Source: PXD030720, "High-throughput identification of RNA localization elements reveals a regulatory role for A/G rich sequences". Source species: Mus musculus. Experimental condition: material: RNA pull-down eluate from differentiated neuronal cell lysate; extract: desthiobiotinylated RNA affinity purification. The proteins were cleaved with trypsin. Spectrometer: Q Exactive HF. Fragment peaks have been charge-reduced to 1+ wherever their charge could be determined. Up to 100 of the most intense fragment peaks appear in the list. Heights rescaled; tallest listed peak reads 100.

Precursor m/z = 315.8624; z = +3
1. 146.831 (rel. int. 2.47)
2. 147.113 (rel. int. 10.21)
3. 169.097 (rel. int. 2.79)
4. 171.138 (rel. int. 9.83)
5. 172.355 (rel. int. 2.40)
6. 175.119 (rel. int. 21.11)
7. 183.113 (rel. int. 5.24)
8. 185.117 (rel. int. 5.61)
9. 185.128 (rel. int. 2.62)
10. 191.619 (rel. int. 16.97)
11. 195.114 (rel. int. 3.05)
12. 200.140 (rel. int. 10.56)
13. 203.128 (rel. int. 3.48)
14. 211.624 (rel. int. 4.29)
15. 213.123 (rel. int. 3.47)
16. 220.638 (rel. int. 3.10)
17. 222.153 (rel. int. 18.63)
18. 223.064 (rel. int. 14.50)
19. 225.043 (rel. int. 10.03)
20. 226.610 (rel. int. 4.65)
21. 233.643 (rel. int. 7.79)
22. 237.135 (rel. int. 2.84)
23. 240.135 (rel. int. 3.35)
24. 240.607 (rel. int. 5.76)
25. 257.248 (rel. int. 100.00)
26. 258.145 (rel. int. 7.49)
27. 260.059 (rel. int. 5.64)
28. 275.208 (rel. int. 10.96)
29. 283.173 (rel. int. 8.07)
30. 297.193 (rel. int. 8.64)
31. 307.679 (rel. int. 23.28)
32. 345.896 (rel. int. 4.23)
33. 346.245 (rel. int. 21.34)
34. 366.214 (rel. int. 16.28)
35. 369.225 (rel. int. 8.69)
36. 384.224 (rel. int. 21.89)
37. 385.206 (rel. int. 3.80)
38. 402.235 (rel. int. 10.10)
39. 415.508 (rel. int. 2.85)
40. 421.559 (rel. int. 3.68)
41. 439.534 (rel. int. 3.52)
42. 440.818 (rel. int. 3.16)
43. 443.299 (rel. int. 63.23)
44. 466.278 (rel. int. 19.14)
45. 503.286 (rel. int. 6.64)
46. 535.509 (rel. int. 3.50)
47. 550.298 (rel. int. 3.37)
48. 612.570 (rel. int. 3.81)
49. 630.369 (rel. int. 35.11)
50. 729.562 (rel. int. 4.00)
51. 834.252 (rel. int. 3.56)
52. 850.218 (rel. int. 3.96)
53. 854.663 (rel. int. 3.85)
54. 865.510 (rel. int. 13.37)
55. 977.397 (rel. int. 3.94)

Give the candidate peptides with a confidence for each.
1. KATTTPAKK (prob. 99%)

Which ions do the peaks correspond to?
147.113 (y1) | 183.113 (b2-17) | 200.140 (b2) | 222.153 (y4(2+)) | 275.208 (y2) | 297.193 (internal PAK) | 346.245 (y3) | 384.224 (b4-18) | 385.206 (b4-17) | 402.235 (b4) | 443.299 (y4) | 503.286 (b5)